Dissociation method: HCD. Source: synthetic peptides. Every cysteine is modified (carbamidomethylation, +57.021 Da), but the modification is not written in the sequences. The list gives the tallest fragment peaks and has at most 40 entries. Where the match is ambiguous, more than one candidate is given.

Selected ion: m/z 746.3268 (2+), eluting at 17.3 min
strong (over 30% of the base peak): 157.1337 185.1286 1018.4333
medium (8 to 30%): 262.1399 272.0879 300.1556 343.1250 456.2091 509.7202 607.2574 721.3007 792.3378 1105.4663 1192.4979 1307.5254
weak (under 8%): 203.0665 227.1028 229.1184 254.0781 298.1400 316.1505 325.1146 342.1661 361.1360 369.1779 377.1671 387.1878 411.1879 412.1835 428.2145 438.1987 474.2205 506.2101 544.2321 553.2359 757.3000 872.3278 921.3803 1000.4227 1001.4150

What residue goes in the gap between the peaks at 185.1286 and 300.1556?
Gap of 115.0270 observed, consistent with residue mass 115.0269 for aspartate (D).

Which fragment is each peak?
- a2, 157.1337
- b2, 185.1286
- int DS, 203.0665
- int PE, 227.1028
- int LD, 229.1184
- y2, 262.1399
- int PEA, 298.1400
- b3, 300.1556
- int LDS, 316.1505
- b4-H2O, 369.1779
- y3, 377.1671
- b4, 387.1878
- int PEAN, 412.1835
- b5-H2O, 456.2091
- b5, 474.2205
- y4, 506.2101
- y9 2+, 509.7202
- y10-H2O 2+, 544.2321
- y10 2+, 553.2359
- y5, 607.2574
- y6, 721.3007
- y7, 792.3378
- y8, 921.3803
- y9-H2O, 1000.4227
- y9-NH3, 1001.4150
- y9, 1018.4333
- y10, 1105.4663
- y11, 1192.4979
- y12, 1307.5254

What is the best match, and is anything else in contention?
ALDSSPEANTEDDK
Confidence: high

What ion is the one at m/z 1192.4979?
It is y11 at m/z 1192.4979: the last 11 residues (SSPEANTEDDK), charge 1+.

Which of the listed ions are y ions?
y2, y3, y4, y5, y6, y7, y8, y9, y10, y11 and y12.

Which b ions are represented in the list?
b2, b3, b4 and b5.

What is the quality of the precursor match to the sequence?
Calc. m/z 746.3259, error +1.2 ppm.